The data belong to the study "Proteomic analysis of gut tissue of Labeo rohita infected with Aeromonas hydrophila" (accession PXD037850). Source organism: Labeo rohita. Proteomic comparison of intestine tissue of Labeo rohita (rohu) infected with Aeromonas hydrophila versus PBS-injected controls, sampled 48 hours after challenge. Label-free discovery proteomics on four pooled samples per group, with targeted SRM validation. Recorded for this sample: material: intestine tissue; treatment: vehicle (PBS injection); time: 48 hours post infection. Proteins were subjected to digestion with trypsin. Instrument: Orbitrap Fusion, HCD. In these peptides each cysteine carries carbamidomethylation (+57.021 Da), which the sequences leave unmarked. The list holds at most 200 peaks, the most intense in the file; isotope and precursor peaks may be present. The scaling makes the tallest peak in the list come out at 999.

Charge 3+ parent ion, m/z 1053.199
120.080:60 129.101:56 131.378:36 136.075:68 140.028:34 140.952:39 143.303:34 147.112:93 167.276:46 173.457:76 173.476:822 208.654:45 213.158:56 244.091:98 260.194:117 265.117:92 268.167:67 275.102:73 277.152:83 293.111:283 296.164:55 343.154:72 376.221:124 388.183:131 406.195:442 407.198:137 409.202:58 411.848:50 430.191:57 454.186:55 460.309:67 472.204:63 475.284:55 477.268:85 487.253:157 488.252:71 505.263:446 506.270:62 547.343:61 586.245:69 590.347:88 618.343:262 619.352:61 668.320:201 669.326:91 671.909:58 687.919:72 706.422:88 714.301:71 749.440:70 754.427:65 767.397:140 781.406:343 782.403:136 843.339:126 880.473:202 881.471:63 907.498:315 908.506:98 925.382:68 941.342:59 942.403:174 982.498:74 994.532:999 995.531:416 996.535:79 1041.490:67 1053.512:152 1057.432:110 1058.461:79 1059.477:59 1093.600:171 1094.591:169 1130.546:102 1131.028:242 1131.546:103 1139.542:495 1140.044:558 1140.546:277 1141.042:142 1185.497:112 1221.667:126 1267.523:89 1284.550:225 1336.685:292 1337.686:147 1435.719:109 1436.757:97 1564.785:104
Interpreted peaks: y1 +K (147.112); y2 +L (260.194); y4 +TV (460.309); y5 +S (547.343); y7 +TT (749.440); y9 +GT (907.498); y10 +S (994.532); y11 +V (1093.600); y12 +Q (1221.667); y13 +D (1336.685); y15 +EV (1564.785); y22^2+ (1139.542); b2 +EY (293.111); b3 +I (406.195); b4 +V (505.263); b5 +I (618.343); b6 +Y (781.406); b7 +V (880.473); y1-18 (129.101); y22-18^2+ (1130.546); y22-17^2+ (1131.028); b2-18 (275.102); b3-18 (388.183); b4-18 (487.253); a2 (265.117); a4 (477.268); a5 (590.347); int IV (213.158); int EN (244.091); int YI (277.152); int YIV (376.221); int DQVS (430.191); int VIYV (475.284); int PTGSEN (586.245); immonium Y (136.075); b3 isotope (407.198); b4-18 isotope (488.252); b4 isotope (506.270); b5 isotope (619.352); b6 isotope (782.403); b7 isotope (881.471); y9 isotope (908.506); y10 isotope (995.531); y10 2nd isotope (996.535); y22^2+ isotope (1140.044); y22^2+ 2nd isotope (1140.546); y22^2+ 3rd isotope (1141.042); y13 isotope (1337.686)
Sequence: EYIVIYVPTGSENQEVDQVSGTTTSTVLK
Match confidence: 99%
Chemical formula: C138H221N33O51; Backbone bonds with an ion: 17 of 28; Measured neutral mass: 3156.575 Da